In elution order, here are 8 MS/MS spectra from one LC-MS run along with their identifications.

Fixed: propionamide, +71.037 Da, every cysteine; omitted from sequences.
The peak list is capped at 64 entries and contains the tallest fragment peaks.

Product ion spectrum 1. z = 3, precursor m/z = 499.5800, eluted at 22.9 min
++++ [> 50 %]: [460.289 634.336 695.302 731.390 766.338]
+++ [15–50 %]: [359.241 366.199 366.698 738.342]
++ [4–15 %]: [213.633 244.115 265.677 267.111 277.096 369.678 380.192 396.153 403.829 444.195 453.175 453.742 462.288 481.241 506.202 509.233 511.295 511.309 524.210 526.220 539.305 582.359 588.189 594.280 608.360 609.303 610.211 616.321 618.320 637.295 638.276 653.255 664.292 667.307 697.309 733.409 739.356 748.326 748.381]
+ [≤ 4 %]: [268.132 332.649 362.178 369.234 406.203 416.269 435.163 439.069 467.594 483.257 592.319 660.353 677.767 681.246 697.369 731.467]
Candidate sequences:
1) LEHEEGAPCTAIR (confidence 99%)
Peaks accounted for: 267.111 -> int. EH, 359.241 -> y3, 366.199 -> y6++, 380.192 -> b3, 396.153 -> int. EHE, 444.195 -> int. APCT, 453.175 -> int. HEEG, 460.289 -> y4, 481.241 -> a4, 509.233 -> b4, 616.321 -> y5-H2O, 634.336 -> y5, 638.276 -> b5, 667.307 -> a6, 695.302 -> b6, 731.390 -> y6, 738.342 -> a7, 748.326 -> b7-H2O, 766.338 -> b7

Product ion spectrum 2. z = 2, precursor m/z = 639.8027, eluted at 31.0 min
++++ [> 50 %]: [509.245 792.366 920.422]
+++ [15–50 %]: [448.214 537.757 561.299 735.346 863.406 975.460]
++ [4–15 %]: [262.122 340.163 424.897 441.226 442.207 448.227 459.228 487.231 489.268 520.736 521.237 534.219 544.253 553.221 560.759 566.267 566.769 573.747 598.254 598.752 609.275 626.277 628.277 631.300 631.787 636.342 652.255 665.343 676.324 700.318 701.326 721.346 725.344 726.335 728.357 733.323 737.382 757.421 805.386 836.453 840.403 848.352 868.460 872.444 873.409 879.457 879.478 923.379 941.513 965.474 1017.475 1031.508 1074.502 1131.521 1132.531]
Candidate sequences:
1) CLQAGM(ox)NLGER (confidence 90%)
Peaks accounted for: 487.231 -> b4, 544.253 -> b5, 735.346 -> y6, 792.366 -> y7, 863.406 -> y8

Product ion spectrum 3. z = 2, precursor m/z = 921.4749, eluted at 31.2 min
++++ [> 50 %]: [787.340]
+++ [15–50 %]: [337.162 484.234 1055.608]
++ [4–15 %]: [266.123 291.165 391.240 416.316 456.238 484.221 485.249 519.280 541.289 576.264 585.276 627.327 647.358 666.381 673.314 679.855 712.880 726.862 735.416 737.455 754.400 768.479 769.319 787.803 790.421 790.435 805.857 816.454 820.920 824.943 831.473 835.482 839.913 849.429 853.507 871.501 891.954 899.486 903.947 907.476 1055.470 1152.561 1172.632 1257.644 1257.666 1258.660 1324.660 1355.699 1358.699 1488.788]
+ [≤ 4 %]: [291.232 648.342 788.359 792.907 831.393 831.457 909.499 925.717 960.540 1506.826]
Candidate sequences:
1) GHAAFTSDPKPTIEVSGK (confidence 90%)
Peaks accounted for: 266.123 -> b3, 291.165 -> y3, 337.162 -> b4, 456.238 -> a5, 484.234 -> b5, 519.280 -> y5, 585.276 -> b6, 666.381 -> int. PKPTIE, 679.855 -> y13++, 726.862 -> b14++, 769.319 -> b8-H2O, 787.340 -> b8, 839.913 -> b17-NH3++, 1055.608 -> y10, 1257.666 -> y12, 1258.660 -> y12 13C, 1358.699 -> y13

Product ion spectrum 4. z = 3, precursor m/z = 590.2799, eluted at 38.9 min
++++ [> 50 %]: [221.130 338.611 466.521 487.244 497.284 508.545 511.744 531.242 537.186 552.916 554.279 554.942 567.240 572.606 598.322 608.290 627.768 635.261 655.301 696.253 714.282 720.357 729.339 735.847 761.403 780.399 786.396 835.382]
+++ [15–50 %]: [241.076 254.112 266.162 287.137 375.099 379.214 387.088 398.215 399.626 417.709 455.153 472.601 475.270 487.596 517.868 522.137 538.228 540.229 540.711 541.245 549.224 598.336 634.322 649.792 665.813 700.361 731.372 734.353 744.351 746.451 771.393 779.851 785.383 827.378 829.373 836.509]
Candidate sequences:
1) LPCTFNSCYTVNHK (confidence 90%)
Peaks accounted for: 266.162 -> y2-H2O, 398.215 -> y3, 497.284 -> y4, 511.744 -> y8++, 598.336 -> y5, 729.339 -> b6-H2O, 761.403 -> y6, 779.851 -> y12++

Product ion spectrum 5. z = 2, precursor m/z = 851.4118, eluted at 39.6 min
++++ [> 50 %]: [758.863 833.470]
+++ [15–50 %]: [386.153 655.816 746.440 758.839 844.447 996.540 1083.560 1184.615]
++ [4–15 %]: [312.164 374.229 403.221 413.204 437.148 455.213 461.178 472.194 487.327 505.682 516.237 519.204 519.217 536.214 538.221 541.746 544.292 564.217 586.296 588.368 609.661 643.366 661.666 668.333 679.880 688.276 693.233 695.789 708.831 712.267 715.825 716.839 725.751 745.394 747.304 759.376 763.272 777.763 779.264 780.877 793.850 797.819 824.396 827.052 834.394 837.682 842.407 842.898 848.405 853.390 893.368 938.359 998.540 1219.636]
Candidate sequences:
1) AANSCTSYSGTTLNLK (confidence 90%)
Peaks accounted for: 487.327 -> y4, 588.368 -> y5, 688.276 -> b7-H2O, 746.440 -> y7, 833.470 -> y8, 842.407 -> parent-H2O++, 842.898 -> parent-NH3++, 938.359 -> b9-H2O, 996.540 -> y9, 1083.560 -> y10, 1184.615 -> y11

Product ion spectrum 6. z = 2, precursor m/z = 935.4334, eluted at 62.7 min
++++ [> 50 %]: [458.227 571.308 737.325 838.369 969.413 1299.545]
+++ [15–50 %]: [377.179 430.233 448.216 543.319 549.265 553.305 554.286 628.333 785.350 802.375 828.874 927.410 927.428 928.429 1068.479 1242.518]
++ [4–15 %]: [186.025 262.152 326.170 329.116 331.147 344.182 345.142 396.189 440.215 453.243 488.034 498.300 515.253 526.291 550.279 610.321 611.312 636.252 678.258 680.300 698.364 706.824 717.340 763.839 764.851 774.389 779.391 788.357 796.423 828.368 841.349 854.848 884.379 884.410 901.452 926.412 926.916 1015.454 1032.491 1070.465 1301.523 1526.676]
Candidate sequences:
1) ITENIGCVMTGMTADSR (confidence 99%)
Peaks accounted for: 262.152 -> y2, 326.170 -> b3-H2O, 331.147 -> int. GCV, 344.182 -> b3, 345.142 -> int. TEN, 377.179 -> y3, 430.233 -> a4, 440.215 -> b4-H2O, 448.216 -> y4, 458.227 -> b4, 549.265 -> y5, 553.305 -> b5-H2O, 554.286 -> b5-NH3, 571.308 -> b5, 610.321 -> b6-H2O, 611.312 -> b6-NH3, 628.333 -> b6, 680.300 -> y6, 706.824 -> y13++, 737.325 -> y7, 763.839 -> y14++, 785.350 -> b7-NH3, 802.375 -> b7, 828.368 -> y15++, 838.369 -> y8, 884.410 -> b8-NH3, 901.452 -> b8, 926.412 -> parent-H2O++, 926.916 -> parent-NH3++, 927.410 -> parent-NH3++ 13C, 969.413 -> y9, 1015.454 -> b9-NH3, 1032.491 -> b9, 1068.479 -> y10, 1242.518 -> y11, 1299.545 -> y12, 1526.676 -> y14

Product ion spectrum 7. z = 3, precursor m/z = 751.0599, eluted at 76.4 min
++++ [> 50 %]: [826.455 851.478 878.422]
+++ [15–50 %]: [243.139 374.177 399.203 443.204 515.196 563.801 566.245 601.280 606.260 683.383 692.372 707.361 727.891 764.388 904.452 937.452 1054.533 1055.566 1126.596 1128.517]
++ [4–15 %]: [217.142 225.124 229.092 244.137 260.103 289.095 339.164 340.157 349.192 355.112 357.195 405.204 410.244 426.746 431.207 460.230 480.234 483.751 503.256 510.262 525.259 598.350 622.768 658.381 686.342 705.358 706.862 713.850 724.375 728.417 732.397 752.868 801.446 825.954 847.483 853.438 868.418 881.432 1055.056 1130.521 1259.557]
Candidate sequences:
1) AAGCNIPVASVAAGFPAGQTHLK (confidence 90%)
Peaks accounted for: 563.801 -> y11++, 601.280 -> b6, 683.383 -> y6, 692.372 -> y14++, 727.891 -> y15++, 825.954 -> y17++, 851.478 -> y8, 868.418 -> b9, 937.452 -> b10-H2O, 1054.533 -> b11, 1055.056 -> y21++, 1055.566 -> y10, 1126.596 -> y11

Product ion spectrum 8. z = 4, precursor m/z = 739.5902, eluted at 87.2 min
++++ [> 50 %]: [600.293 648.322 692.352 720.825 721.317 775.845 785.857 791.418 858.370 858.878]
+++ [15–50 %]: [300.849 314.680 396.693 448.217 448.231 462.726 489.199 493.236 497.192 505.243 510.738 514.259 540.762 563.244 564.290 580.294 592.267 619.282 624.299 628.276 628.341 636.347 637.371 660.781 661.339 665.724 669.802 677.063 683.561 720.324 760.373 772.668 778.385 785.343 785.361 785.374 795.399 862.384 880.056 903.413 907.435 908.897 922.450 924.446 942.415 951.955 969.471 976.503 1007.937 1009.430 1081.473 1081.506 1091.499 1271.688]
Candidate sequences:
1) STLM(ox)NTLFNTTFETEEASHHEACVR (confidence 90%)
Peaks accounted for: 448.231 -> y3, 505.243 -> y8++, 540.762 -> y9++, 563.244 -> b5, 648.322 -> y5, 660.781 -> y11-H2O++, 669.802 -> y11++, 720.324 -> y12++, 720.825 -> y12++ 13C, 775.845 -> y13-H2O++, 785.374 -> y6, 858.370 -> y14++, 858.878 -> y14++ 13C, 907.435 -> b8-NH3, 908.897 -> y15++, 924.446 -> b8, 1007.937 -> y17-NH3++, 1081.473 -> y18-NH3++
Likely co-fragmented peptide: ASAFALQEQPVVNAVIDDTTK (3+), giving 448.217 -> b5, 692.352 -> y6, 791.418 -> y7, 976.503 -> y9, 1271.688 -> y12

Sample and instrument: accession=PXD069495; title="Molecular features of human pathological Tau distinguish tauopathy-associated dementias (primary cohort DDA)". Sample: Homo sapiens. The sample: material: cerebral cortex; clinical group: Alzheimer disease; extract: sarkosyl-insoluble fraction. Digestion of the proteins employed trypsin. Tandem mass spectra were obtained on timsTOF Pro.